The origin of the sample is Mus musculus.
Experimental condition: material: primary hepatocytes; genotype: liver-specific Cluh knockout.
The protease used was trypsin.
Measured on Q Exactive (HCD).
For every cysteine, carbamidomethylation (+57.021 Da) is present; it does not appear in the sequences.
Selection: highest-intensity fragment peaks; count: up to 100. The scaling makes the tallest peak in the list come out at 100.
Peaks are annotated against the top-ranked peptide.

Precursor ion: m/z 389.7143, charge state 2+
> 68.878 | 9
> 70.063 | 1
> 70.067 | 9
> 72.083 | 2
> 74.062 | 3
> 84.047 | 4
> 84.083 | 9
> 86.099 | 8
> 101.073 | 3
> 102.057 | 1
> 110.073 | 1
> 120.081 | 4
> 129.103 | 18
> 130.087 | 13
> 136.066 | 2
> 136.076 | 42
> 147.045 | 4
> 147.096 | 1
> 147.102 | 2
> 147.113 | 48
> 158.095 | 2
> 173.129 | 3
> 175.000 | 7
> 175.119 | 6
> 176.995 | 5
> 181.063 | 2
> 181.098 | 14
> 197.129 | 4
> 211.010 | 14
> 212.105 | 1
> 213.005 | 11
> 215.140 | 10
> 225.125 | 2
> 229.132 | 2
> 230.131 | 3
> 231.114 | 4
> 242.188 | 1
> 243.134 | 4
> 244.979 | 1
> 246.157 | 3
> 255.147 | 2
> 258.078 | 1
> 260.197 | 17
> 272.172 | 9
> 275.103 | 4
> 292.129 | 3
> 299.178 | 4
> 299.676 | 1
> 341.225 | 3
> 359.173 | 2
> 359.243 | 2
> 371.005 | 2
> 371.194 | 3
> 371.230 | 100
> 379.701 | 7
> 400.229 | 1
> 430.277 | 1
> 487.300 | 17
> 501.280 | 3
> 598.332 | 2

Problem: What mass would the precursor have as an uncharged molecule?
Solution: Taking the proton mass 1.00728 off the m/z and then multiplying by 2 gives 777.414 Da.

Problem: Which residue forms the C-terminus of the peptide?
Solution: That is arginine (R).

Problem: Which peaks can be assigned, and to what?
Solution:
m/z 175.12: y1
m/z 246.16: y2
m/z 359.24: y3
m/z 430.28: y4
m/z 487.30: y5
m/z 292.13: b2
m/z 158.10: y1-NH3
m/z 229.13: y2-NH3
m/z 598.33: y6-NH3
m/z 275.10: b2-NH3
m/z 86.10: Imm-L/I
m/z 136.08: Imm-Y

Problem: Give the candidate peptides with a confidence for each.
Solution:
1) YQGAIAR [99%]

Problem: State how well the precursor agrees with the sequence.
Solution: theoretical_mz=389.7139; error=+0.9 ppm.

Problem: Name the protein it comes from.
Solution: Acetyl-coenzyme A thioesterase (Acot12, Q9DBK0), residues 315 to 321.

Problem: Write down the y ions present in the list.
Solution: y1, y2, y3, y4 and y5.